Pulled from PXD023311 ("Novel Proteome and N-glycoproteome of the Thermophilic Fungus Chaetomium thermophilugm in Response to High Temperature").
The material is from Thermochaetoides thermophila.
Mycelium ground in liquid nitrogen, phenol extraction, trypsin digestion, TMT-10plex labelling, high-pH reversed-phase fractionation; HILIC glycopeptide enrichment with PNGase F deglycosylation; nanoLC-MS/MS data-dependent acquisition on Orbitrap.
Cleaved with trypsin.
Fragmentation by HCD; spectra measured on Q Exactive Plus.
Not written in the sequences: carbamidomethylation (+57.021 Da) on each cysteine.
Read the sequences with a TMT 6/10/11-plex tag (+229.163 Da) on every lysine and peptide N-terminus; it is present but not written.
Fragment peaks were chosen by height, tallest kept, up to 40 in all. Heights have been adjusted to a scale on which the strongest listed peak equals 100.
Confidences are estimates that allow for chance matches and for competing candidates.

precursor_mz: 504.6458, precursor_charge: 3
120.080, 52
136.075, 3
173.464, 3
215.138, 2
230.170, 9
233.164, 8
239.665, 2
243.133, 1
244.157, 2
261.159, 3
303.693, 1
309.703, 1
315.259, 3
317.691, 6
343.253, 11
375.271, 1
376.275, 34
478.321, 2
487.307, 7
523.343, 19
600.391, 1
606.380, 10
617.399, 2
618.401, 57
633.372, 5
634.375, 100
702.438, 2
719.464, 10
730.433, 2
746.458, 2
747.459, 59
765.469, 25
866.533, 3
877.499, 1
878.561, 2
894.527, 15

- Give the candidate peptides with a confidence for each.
  LYQIFLEK
Reliability: 0.99

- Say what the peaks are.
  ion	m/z
y1+	376.275
y3+	618.401
y3++	309.703
y4+	765.469
y5+	878.561
b1+	343.253
b3+	634.375
b4+	747.459
b5+	894.527
y2-H2O+	487.307
y2-H2O++	244.157
y3-H2O+	600.391
b4-NH3+	730.433
b5-NH3+	877.499
a1+	315.259
a2+	478.321
a3+	606.380
a4+	719.464
a5+	866.533
LE-CO internal	215.138
IF-CO internal	233.164
LE internal	243.133
IF internal	261.159
immonium F	120.080
immonium Y	136.075
tag ion	230.170